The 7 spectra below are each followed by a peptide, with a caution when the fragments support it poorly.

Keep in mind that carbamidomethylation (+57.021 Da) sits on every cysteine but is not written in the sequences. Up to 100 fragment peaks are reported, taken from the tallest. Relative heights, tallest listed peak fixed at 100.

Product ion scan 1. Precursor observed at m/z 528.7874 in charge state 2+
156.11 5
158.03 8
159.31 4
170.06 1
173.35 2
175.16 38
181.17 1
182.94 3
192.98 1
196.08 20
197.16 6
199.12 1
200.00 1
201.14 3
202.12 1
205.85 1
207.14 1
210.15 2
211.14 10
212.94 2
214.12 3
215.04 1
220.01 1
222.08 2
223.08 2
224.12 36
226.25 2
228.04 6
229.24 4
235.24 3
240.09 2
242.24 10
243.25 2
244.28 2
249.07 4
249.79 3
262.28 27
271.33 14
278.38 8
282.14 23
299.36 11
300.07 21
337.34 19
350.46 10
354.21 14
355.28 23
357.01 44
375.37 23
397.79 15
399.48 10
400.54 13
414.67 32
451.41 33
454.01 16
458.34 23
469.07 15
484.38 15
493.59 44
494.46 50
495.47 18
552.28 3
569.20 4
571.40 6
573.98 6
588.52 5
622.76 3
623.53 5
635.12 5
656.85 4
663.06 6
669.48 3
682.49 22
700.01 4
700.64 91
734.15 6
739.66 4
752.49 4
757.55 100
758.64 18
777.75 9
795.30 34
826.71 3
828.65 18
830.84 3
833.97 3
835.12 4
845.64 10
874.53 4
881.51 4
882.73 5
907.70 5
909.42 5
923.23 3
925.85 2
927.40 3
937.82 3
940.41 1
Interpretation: (fo)-ISAGPDLISR
Estimated probability: 0.90
PTMs: formylation on the N-terminus; Mass error: -0.8 ppm; Protein's organism: Bacillus subtilis; Precursor neutral mass: 1055.560 Da
Matched peaks: y1 +R = 175.16, y2 +S = 262.28, y3 +I = 375.37, y6 +PDL = 700.64, y7 +G = 757.55, y8 +A = 828.65, y8++ = 414.67, y9++ +S = 458.34, b3 +(fo)-ISA = 300.07, b4 +G = 357.01, b7 +PDL = 682.49, b8 +I = 795.30, b9 +S = 882.73, y7-H2O = 739.66, b2-H2O = 211.14, b3-H2O = 282.14, a2 = 201.14, y7 iso1 = 758.64

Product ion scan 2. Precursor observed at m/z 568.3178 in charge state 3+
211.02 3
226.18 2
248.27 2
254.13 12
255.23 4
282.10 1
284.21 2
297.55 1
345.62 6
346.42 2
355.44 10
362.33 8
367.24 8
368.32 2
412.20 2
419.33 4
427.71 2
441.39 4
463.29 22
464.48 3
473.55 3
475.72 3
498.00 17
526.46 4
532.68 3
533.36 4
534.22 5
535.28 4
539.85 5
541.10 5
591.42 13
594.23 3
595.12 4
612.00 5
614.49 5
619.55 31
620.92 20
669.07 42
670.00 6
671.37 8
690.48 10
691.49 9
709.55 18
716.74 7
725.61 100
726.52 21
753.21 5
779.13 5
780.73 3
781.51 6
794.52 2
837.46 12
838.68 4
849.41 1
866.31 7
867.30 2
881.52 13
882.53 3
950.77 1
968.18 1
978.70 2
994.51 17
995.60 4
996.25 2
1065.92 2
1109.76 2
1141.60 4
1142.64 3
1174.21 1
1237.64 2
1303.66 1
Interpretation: (+26)-KVQLVGDDLFVTNTK
Estimated probability: 0.75
Other possibilities: something else, probability 0.25
Precursor neutral mass: 1701.932 Da
Matched peaks: y3 +NTK = 362.33, y4 +T = 463.29, y6 +FV = 709.55, y6++ = 355.44, y13++ = 725.61, b2 +(+26)-KV = 254.13, b8 = 881.52, b8++ = 441.39, b9 +L = 994.51, b9++ = 498.00, b10 +F = 1141.60, b11++ +V = 620.92, b12++ +T = 671.37, b14++ +NT = 779.13, b11-H2O++ = 612.00, y4 iso1 = 464.48, b8 iso1 = 882.53, b9 iso1 = 995.60, b10 iso1 = 1142.64

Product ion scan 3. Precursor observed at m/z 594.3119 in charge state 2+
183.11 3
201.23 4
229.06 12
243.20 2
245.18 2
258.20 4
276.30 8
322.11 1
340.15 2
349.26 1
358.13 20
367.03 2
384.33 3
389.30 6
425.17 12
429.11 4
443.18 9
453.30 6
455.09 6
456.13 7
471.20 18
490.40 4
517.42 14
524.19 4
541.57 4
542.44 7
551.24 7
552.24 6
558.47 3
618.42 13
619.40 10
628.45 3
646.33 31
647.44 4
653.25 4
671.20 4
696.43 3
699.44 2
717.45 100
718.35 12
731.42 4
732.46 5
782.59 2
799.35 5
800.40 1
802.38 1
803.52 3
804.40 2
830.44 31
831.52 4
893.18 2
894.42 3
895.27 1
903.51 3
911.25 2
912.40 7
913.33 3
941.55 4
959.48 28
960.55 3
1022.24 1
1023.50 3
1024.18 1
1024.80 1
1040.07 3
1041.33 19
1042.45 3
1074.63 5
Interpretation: LDEIAQ(deam)QIEK
Estimated probability: 0.95
PTMs: deamidation on Q6; Mass error: +0.9 ppm; Protein's organism: Bacillus subtilis; Precursor neutral mass: 1186.609 Da
Matched peaks: y2 +EK = 276.30, y3 +I = 389.30, y4 +Q = 517.42, y5 +Q(deam) = 646.33, y6 +A = 717.45, y7 +I = 830.44, y8 +E = 959.48, y9 +D = 1074.63, b2 +LD = 229.06, b3 +E = 358.13, b4 +I = 471.20, b6 +AQ(deam) = 671.20, b7 +Q = 799.35, b8 +I = 912.40, y2-H2O = 258.20, y6-H2O = 699.44, y8-H2O = 941.55, b3-H2O = 340.15, b4-H2O = 453.30, b5-H2O = 524.19, b6-H2O = 653.25, b8-H2O = 894.42, b9-H2O = 1023.50, a2 = 201.23, a4 = 443.18, y5 iso1 = 647.44, y6 iso1 = 718.35, b7 iso1 = 800.40, y7 iso1 = 831.52, b8-H2O iso1 = 895.27, b8 iso1 = 913.33, y8 iso1 = 960.55

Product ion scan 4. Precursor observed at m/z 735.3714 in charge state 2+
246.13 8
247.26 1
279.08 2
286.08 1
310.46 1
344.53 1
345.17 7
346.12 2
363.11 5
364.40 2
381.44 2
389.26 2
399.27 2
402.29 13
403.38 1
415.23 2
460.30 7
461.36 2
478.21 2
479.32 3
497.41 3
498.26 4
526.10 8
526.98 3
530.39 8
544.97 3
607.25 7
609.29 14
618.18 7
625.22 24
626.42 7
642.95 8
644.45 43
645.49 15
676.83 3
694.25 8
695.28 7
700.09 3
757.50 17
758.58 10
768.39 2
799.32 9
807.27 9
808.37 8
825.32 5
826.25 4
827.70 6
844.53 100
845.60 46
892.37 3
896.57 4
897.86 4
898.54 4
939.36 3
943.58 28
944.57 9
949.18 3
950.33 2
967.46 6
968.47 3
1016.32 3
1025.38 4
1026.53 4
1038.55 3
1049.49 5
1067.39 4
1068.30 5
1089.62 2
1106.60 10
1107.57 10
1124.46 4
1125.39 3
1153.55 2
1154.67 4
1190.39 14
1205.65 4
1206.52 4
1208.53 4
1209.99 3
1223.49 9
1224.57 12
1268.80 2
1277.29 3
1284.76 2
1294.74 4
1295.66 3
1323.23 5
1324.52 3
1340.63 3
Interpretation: FSQYVSINQGVAR isolated at M+1
Estimated probability: 0.85
Other possibilities: something else, probability 0.15
PTMs: none; Protein's organism: Bacillus subtilis; Precursor neutral mass: 1468.728 Da (M+1 peak)
Matched peaks: y2 +AR = 246.13, y4 +GV = 402.29, y5 +Q = 530.39, y6 +N = 644.45, y7 +I = 757.50, y8 +S = 844.53, y9 +V = 943.58, y10 +Y = 1106.60, b3 +FSQ = 363.11, b4 +Y = 526.10, b5 +V = 625.22, b12 = 1294.74, y10-NH3 = 1089.62, b5-H2O = 607.25, b9-H2O = 1049.49, b11-H2O = 1205.65, b11-NH3 = 1206.52, a4 = 498.26, y4 iso1 = 403.38, b4 iso1 = 526.98, y6 iso1 = 645.49, y7 iso1 = 758.58, y8 iso1 = 845.60, y9 iso1 = 944.57, b12 iso1 = 1295.66

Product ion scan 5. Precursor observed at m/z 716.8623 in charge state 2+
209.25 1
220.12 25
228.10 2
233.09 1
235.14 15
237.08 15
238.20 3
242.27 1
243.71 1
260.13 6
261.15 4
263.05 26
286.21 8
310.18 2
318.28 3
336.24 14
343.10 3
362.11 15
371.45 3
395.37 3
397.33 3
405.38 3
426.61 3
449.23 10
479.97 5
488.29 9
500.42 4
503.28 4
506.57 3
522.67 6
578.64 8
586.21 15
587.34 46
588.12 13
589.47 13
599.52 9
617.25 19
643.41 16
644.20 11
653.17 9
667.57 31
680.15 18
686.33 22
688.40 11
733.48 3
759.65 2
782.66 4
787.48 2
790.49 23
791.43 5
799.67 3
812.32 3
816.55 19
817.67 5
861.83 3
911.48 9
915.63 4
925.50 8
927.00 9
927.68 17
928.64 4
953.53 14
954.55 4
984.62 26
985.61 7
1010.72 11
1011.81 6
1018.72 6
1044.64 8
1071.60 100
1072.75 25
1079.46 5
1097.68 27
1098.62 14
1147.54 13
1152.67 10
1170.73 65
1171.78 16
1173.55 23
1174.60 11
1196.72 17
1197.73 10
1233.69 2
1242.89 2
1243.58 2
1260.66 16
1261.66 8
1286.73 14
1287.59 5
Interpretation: (+26)-VHVSGHGSQEELK
Estimated probability: 0.65
Other possibilities: something else, probability 0.35
Precursor neutral mass: 1431.710 Da
Matched peaks: y2 +LK = 260.13, y6 = 733.48, y7 +G = 790.49, y8 +H = 927.68, y9 +G = 984.62, y10 +S = 1071.60, y11 +V = 1170.73, y11++ = 586.21, b2 +(+26)-VH = 263.05, b3 +V = 362.11, b4 +S = 449.23, b6 +GH = 643.41, b8 +GS = 787.48, b9 +Q = 915.63, b10 +E = 1044.64, b11 +E = 1173.55, b11++ = 587.34, b12 +L = 1286.73, y2-H2O = 242.27, y3-H2O = 371.45, y4-H2O = 500.42, y11-H2O = 1152.67, b5-H2O = 488.29, a2 = 235.14, y7 iso1 = 791.43, y8 iso1 = 928.64, y9 iso1 = 985.61, y10 iso1 = 1072.75, y11 iso1 = 1171.78, b11 iso1 = 1174.60, b12 iso1 = 1287.59

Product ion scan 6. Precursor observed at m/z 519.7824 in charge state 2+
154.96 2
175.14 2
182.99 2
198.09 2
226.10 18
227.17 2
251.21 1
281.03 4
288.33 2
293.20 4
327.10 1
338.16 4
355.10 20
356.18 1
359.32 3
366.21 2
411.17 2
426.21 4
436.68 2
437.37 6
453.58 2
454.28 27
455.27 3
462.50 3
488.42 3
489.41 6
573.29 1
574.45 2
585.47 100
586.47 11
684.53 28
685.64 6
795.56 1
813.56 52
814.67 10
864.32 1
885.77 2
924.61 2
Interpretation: (+26)-AQEVPEAIR
Estimated probability: 0.65
Other possibilities: something else, probability 0.35
Precursor neutral mass: 1037.550 Da
Matched peaks: y2 +IR = 288.33, y3 +A = 359.32, y4 +E = 488.42, y5 +P = 585.47, y5++ = 293.20, y6 +V = 684.53, y7 +E = 813.56, b2 +(+26)-AQ = 226.10, b3 +E = 355.10, b4 +V = 454.28, y7-H2O = 795.56, y8-H2O++ = 462.50, b3-NH3 = 338.16, b4-NH3 = 437.37, a2 = 198.09, b3 iso1 = 356.18, b4 iso1 = 455.27, y5 iso1 = 586.47, y6 iso1 = 685.64, y7 iso1 = 814.67

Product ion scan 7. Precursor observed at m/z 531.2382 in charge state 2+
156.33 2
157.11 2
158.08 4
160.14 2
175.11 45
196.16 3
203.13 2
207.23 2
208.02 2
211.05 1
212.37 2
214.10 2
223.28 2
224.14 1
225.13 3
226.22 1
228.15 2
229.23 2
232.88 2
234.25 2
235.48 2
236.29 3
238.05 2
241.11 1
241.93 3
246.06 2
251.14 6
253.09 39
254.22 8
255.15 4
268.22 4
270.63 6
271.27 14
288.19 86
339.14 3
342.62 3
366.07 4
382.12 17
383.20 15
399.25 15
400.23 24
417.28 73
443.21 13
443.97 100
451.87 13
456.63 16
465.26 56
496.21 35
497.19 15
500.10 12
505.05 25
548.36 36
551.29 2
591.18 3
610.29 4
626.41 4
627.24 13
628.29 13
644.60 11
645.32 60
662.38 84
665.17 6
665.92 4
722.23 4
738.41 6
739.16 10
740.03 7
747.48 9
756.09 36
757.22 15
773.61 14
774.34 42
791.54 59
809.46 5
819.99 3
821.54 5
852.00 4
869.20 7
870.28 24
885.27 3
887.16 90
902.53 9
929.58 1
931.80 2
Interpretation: (fo)-NQENMEIR
Estimated probability: 0.85
Other possibilities: something else, probability 0.15
PTMs: formylation on the N-terminus; Mass error: +1.0 ppm; Protein's organism: Bacillus subtilis; Precursor neutral mass: 1060.462 Da
Matched peaks: y1 +R = 175.11, y2 +I = 288.19, y3 +E = 417.28, y4 +M = 548.36, y5 +N = 662.38, y6 +E = 791.54, b3 +(fo)-NQE = 400.23, b5 +NM = 645.32, b6 +E = 774.34, y1-NH3 = 158.08, y3-H2O = 399.25, y7-NH3 = 902.53, b2-H2O = 253.09, b3-H2O = 382.12, b4-H2O = 496.21, b5-H2O = 627.24, y2-NH3 or b2 = 271.27

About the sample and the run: Taxon: Bacillus subtilis subsp. subtilis str. 168. The study looks for new ribosome rescue factors in Bacillus subtilis and identifies YlmH as a ribosome-associated quality control factor. Proteomics of anti-FLAG pull-downs (YlmH-FLAG, other tagged proteins and an untagged control) confirmed that YlmH co-purifies with 50S ribosomal subunit proteins. Protease: trypsin. Instrument: Q Exactive Plus. Fragment m/z values are accurate only to about 0.5.